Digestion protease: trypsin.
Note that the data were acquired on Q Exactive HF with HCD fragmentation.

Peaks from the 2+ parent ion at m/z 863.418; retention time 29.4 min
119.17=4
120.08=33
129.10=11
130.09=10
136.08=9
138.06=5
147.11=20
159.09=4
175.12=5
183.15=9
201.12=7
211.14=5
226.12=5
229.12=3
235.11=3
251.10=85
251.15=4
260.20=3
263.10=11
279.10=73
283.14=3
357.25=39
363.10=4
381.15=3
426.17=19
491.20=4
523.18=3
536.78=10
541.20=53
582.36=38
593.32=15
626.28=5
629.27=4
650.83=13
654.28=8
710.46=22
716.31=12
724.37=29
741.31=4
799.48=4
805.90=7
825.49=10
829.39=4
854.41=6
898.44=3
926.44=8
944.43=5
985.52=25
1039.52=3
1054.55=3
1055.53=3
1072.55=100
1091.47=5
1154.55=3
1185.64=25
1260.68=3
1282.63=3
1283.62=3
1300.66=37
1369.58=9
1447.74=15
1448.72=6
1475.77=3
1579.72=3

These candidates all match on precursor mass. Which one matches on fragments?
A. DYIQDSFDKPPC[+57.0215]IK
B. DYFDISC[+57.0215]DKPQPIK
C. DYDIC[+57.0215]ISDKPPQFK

B fits best.

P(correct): 99%
Explained peaks:
y(1)	147.11
y(2)	260.20
y(3)	357.25
y(5)	582.36
y(6)	710.46
y(7)	825.49
y(8)	985.52
y(9)	1072.55
y(9)^2	536.78
y(10)	1185.64
y(10)^2	593.32
y(11)	1300.66
y(11)^2	650.83
y(12)	1447.74
y(12)^2	724.37
y(13)^2	805.90
b(2)	279.10
b(3)	426.17
b(4)	541.20
b(5)	654.28
b(6)	741.31
b(11)	1369.58
b(13)	1579.72
y(1)-18	129.10
y(1)-17	130.09
y(9)-17	1055.53
a(2)	251.10
a(5)	626.28
p-18^2	854.41
internal PI-28	183.15
internal IS	201.12
internal PI	211.14
internal PQ	226.12
internal DI	229.12
internal FD-28	235.11
internal FD	263.10
internal SC[+57.0215]D	363.10
F immonium	120.08
Y immonium	136.08